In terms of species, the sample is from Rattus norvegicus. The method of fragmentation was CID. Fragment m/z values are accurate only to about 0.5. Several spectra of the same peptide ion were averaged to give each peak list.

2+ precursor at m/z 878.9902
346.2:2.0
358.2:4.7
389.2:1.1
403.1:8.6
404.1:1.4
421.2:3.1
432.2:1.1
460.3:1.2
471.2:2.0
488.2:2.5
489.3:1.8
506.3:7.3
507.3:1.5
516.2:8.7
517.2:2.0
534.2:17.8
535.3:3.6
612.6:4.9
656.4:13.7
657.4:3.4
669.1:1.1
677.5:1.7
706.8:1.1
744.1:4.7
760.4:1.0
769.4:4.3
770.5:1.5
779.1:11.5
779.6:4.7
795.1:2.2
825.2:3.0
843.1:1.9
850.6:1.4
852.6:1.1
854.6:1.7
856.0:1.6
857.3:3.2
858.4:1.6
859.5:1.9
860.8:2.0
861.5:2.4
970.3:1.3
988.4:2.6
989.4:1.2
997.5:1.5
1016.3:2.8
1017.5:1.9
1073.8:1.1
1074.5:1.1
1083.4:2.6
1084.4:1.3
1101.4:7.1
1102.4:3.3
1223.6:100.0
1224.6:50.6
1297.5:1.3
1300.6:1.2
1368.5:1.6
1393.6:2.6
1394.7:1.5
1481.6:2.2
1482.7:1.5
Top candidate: SLYGIPEDIIPVAIEK
Confidence: toss-up, 60%
Other possibilities: SIYGIPEDIIPVAIEK (long shot, 35%)
Ion assignments (top candidate):
389.2: y3
656.4: y6
769.4: y7
1223.6: y11
1393.6: y13
779.1: y14^2+
421.2: b4
534.2: b5
988.4: b9
1101.4: b10
1481.6: b14
346.2: b3-H2O
403.1: b4-H2O
516.2: b5-H2O
857.3: b8-H2O
1083.4: b10-H2O
506.3: a5
404.1: b4-H2O iso1
517.2: b5-H2O iso1
535.3: b5 iso1
657.4: y6 iso1
770.5: y7 iso1
858.4: b8-H2O iso1
989.4: b9 iso1
1084.4: b10-H2O iso1
1102.4: b10 iso1
1224.6: y11 iso1
1394.7: y13 iso1
1482.7: b14 iso1